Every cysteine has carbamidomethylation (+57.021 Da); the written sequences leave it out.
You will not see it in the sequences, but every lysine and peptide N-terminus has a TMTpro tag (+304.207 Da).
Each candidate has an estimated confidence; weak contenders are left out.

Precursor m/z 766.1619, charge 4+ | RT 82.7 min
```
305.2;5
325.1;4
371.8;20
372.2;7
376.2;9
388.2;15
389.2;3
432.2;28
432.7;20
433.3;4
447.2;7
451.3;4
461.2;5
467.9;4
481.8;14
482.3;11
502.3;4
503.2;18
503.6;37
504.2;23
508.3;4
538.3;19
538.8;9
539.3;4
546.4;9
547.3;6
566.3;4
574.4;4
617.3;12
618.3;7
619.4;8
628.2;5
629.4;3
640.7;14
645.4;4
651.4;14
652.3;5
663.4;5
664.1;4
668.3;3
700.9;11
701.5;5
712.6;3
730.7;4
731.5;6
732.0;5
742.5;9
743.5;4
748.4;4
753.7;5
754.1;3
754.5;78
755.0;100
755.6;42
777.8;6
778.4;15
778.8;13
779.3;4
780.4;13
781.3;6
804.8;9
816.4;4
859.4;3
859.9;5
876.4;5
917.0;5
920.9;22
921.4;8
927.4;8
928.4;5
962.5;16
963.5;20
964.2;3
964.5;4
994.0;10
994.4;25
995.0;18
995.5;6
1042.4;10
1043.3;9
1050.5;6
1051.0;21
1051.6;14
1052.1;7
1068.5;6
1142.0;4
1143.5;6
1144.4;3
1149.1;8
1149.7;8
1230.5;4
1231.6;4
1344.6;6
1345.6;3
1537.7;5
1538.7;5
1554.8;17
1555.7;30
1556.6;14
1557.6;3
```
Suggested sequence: AAGFDPVIKPLNSTDFYDQAQR 99%
Modifications: only the fixed ones
Monoisotopic mass: 3060.6166 Da
Mass error: +0.6 ppm
Share of listed intensity explained: 37%
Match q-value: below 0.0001
Observed mass: 3060.618 Da
Annotation: 376.2 (b1) | 447.2 (b2) | 481.8 (b7^2+) | 502.3 (y4) | 504.2 (b3) | 538.3 (b8^2+) | 617.3 (y5) | 651.4 (b4) | 652.3 (b4 isotope) | 700.9 (y15^3+) | 748.4 (b5-H2O) | 755.0 (b9^2+) | 778.4 (y13^2+) | 780.4 (y6) | 781.3 (y6 isotope) | 804.8 (y18^3+) | 927.4 (y7) | 928.4 (y7 isotope) | 962.5 (b7) | 994.4 (y14^2+) | 1042.4 (y8) | 1051.0 (y15^2+) | 1143.5 (y9) | 1144.4 (y9 isotope) | 1149.1 (y17^2+) | 1230.5 (y10) | 1231.6 (y10 isotope) | 1344.6 (y11) | 1345.6 (y11 isotope) | 1554.8 (y13)

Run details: Sample species: Streptomyces formicae. Recorded for this sample: material: whole-cell biomass; medium: SFM agar; time: 5 days growth. Digestion of the proteins employed trypsin. Acquisition details: instrument Orbitrap Eclipse, fragmentation CID. Fragment m/z values are accurate only to about 0.5.